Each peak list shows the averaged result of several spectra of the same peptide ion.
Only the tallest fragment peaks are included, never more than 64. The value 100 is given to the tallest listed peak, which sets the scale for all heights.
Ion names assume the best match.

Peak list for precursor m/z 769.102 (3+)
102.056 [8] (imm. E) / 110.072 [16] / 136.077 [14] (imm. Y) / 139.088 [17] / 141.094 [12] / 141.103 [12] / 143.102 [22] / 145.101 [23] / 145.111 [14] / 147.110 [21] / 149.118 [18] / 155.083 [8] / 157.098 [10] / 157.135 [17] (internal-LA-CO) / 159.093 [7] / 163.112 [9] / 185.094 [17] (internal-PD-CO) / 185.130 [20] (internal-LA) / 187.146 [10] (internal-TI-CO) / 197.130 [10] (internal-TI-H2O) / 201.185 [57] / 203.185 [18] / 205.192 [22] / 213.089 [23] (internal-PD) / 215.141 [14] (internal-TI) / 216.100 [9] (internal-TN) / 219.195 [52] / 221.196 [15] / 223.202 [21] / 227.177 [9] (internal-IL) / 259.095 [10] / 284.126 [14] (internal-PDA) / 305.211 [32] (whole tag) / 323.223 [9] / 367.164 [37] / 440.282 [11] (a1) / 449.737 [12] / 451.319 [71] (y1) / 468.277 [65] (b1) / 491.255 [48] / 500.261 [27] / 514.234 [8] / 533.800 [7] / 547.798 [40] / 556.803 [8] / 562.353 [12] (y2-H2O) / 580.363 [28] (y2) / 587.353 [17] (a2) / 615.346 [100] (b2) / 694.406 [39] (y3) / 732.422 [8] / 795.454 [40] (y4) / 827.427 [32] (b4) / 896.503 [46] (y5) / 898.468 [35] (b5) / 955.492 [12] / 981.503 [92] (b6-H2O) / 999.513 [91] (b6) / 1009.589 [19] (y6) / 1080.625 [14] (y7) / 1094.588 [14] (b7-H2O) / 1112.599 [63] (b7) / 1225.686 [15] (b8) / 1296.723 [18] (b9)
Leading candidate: (+304.21)-YFPDATILALTTNEK(+304.21) 99%
Calculated monoisotopic mass: 2304.2827 Da | Explained intensity: 63% | Bond coverage: 13 of 14

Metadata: The biological source of the sample is Escherichia coli. For these spectra the fragmentation method was HCD.